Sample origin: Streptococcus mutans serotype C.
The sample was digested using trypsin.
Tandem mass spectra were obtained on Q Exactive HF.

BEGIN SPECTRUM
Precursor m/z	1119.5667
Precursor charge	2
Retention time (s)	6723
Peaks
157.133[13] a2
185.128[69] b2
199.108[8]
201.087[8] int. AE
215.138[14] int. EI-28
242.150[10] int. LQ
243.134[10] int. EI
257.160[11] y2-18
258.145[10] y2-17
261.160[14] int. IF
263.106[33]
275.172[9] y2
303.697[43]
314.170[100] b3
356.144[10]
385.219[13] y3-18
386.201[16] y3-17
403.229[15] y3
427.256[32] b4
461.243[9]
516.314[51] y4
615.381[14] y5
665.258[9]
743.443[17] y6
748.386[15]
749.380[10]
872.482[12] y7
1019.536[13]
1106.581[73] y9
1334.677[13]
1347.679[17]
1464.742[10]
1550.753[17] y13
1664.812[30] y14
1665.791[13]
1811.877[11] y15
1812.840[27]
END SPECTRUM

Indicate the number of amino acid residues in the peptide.
It has 19 residues.

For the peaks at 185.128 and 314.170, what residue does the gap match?
The two peaks differ by 129.042; this matches glutamate (E), residue mass 129.043.

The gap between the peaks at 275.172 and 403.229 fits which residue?
They sit 128.057 apart, and that matches glutamine (Q) (residue mass 128.059).

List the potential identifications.
1. LAEIFNSEDISFEQVLQQK | 0.99

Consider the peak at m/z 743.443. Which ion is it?
The signal at m/z 743.443 corresponds to y6, namely the last 6 residues (QVLQQK), charge 1+.

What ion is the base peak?
Ion: b3. m/z: 314.170. Corresponds to the first 3 residues (LAE), charge 1+.